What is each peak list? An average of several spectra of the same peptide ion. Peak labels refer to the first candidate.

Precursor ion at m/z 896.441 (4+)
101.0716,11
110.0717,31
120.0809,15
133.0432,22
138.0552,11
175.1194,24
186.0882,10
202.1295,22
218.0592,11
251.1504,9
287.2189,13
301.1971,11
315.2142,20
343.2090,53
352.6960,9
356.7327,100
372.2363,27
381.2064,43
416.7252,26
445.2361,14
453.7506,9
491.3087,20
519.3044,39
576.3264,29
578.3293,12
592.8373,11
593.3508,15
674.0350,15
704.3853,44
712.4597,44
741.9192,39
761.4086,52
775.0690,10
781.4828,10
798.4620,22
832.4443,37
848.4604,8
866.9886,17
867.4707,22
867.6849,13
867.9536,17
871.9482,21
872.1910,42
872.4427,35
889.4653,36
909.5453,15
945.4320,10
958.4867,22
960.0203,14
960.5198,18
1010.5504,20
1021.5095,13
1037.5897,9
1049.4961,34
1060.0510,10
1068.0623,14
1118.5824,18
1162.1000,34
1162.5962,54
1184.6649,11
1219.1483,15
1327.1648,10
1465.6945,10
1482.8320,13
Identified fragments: 175.1194 -> y1 +R, 343.2090 -> y3 +PA, 712.4597 -> y5 +PK[iTRAQ4plex], 356.7327 -> y5 2+, 202.1295 -> b1 +[iTRAQ4plex]-G, 315.2142 -> b2 +I, 372.2363 -> b3 +G, 519.3044 -> b4 +F, 576.3264 -> b5 +G, 704.3853 -> b6 +Q, 761.4086 -> b7 +G, 832.4443 -> b8 +A, 889.4653 -> b9 +G, 1049.4961 -> b10 +C[Carbamidomethyl], 1465.6945 -> b14, 945.4320 -> b18 2+, 781.4828 -> y6-H3PO4, 909.5453 -> y7-H3PO4, 1037.5897 -> y8-H3PO4, 1184.6649 -> y9-H3PO4, 592.8373 -> y9-H3PO4 2+, 1482.8320 -> y12-H3PO4, 741.9192 -> y12-H3PO4 2+, 798.4620 -> y13-H3PO4 2+, 866.9886 -> y14-H3PO4 2+, 960.0203 -> y16-H3PO4 2+, 1010.5504 -> y17-H3PO4 2+, 1068.0623 -> y18-H3PO4 2+, 1162.1000 -> y20-H3PO4 2+, 1327.1648 -> y23-H3PO4 2+, 872.4427 -> b9-NH3, 287.2189 -> a2, 491.3087 -> a4, 1021.5095 -> a10, 871.9482 -> precursor-H3PO4 4+, 186.0882 -> int. GQ, 218.0592 -> int. GC[Carbamidomethyl], 251.1504 -> int. HL, 101.0716 -> imm(Q), 110.0717 -> imm(H), 120.0809 -> imm(F), 133.0432 -> imm(C(cam)), 872.1910 -> precursor-H3PO4 4+ 13C, 960.5198 -> y16-H3PO4 2+ 13C, 1162.5962 -> y20-H3PO4 2+ 13C
Proposed peptide: [iTRAQ4plex]-GIGFGQGAGC[Carbamidomethyl]LSTDTGEHLGLQFQQS[Phospho]PK[iTRAQ4plex]PAR
Conf.: 99%
Alternatives: none
PTMs: an iTRAQ 4-plex tag on the N-terminus, carbamidomethylation on C10, phosphorylation on S26 and an iTRAQ 4-plex tag on K28 | Monoisotopic mass: 3581.7330 Da | Matched intensity: 79% | Cleavages seen: 15 of 30 | Protein's organism: Mus musculus | Order not fixed by the main ion series: L11-D14, T15-H18, L19-S26, P27-K28, P29-A30

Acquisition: Material from Mus musculus was analysed. Tandem mass spectra were obtained by HCD.